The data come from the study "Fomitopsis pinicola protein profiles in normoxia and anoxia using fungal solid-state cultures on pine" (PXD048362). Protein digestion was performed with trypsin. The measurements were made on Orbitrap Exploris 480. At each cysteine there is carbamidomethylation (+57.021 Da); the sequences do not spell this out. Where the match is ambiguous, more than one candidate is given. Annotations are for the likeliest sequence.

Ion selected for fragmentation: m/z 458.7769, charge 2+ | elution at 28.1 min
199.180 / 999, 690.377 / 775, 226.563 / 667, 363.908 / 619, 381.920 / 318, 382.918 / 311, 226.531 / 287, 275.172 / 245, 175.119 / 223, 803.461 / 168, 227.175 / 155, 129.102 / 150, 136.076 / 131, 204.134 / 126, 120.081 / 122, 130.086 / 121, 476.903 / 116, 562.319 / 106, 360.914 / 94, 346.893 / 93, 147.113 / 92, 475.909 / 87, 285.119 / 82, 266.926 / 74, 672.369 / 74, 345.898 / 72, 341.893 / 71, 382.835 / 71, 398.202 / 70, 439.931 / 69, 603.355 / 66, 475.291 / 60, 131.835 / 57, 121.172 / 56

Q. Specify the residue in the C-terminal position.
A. Lysine (K)

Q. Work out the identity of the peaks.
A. 147.113 y1 +K; 204.134 y2 +G; 275.172 y3 +A; 475.291 y5 +SI; 562.319 y6 +S; 690.377 y8 +GA; 803.461 y9 +I; 227.175 b2 +II; 129.102 y1-H2O; 130.086 y1-NH3; 672.369 y8-H2O; 199.180 a2

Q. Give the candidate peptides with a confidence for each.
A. IIGASSIAGK
Probability: 99%